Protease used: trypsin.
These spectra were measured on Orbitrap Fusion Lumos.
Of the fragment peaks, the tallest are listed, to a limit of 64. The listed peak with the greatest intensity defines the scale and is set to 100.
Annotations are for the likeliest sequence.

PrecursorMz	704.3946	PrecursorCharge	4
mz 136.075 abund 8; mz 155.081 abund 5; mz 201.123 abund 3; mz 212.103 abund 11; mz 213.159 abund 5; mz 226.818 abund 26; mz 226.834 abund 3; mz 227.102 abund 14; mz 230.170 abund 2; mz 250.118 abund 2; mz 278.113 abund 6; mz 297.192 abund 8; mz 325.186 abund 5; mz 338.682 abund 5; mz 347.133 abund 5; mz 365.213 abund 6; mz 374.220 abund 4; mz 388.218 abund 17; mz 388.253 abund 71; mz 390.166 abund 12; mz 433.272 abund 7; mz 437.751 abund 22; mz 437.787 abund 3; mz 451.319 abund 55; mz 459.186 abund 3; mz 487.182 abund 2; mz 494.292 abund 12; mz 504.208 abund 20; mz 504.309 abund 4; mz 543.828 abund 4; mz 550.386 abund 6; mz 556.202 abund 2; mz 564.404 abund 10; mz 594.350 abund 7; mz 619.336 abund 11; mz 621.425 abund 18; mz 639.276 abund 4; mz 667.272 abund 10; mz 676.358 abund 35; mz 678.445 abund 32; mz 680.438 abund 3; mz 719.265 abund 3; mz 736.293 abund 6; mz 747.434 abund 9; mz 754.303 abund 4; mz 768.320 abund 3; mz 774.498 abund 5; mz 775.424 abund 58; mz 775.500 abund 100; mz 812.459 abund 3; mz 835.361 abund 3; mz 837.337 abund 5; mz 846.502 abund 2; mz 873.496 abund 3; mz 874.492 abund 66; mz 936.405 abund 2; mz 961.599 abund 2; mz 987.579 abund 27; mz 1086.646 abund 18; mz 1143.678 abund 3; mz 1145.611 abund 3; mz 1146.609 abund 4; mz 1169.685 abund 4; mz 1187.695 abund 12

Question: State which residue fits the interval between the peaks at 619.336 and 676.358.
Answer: Gap: 57.022 | Match: glycine (G) | Residue mass: 57.021

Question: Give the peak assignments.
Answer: 451.32 is y1+, 564.40 is y2+, 621.43 is y3+, 678.45 is y4+, 775.50 is y5+, 388.25 is y5++, 437.79 is y6++, 961.60 is y7+, 433.27 is b1+, 504.31 is b2+, 619.34 is b3+, 676.36 is b4+, 775.42 is b5+, 874.49 is b6+, 987.58 is b7+, 1086.65 is b8+, 1187.70 is b9+, 1169.69 is b9-H2O+, 747.43 is a5+, 846.50 is a6+, 155.08 is internal PG, 201.12 is internal VT, 212.10 is internal PGG, 213.16 is internal VI, 227.10 is internal PE, 250.12 is internal YN-CO, 278.11 is internal YN, 325.19 is internal PGGL, 390.17 is internal PEY, 504.21 is internal PEYN, 667.27 is internal PEYNY, 754.30 is internal PEYNYS, 136.08 is imm(Y)

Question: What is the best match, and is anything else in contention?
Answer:
  [TMTpro]-QADGVVIVTPEYNYSVPGGLK[TMTpro] (prob. 0.99)